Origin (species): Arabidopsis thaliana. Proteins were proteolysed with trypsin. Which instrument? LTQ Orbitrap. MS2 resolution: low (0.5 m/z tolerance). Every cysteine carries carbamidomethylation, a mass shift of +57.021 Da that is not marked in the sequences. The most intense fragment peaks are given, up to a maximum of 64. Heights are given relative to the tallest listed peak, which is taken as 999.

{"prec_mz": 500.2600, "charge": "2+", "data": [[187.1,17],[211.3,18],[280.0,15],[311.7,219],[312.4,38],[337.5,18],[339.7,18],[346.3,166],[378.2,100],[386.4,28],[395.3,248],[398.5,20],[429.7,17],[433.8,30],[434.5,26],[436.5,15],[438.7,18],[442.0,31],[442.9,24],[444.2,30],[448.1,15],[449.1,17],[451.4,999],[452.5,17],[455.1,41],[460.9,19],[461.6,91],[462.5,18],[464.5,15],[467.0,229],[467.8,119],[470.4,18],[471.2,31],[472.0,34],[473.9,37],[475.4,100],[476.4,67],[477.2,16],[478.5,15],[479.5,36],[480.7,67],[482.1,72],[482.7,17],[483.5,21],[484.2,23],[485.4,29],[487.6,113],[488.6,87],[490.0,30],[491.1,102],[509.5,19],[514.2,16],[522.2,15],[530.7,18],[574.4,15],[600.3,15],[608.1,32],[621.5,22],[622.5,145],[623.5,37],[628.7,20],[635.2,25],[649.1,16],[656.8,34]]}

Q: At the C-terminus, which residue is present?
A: R, arginine.

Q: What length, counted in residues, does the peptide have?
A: 8 residues in total.

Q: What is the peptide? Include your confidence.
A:
1) LPS(ph)PPPRR (prob. 0.90)

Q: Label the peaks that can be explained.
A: y5 at 622.5, y5^2 at 311.7, b3 +LPS(ph) at 378.2, b4 +P at 475.4, y6-H3PO4^2 at 346.3, prec-H3PO4^2 at 451.4, prec-H2O^2 at 491.1, y5 iso1 at 623.5

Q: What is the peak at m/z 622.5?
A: The m/z 622.5 peak is y5, meaning the last 5 residues (PPPRR), charge 1+.

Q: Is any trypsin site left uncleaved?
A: 1 in total, after R7.

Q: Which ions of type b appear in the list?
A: b3 and b4.

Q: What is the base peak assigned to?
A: The peak at m/z 451.4 is assigned to prec-H3PO4^2, which represents the whole peptide after loss of phosphoric acid.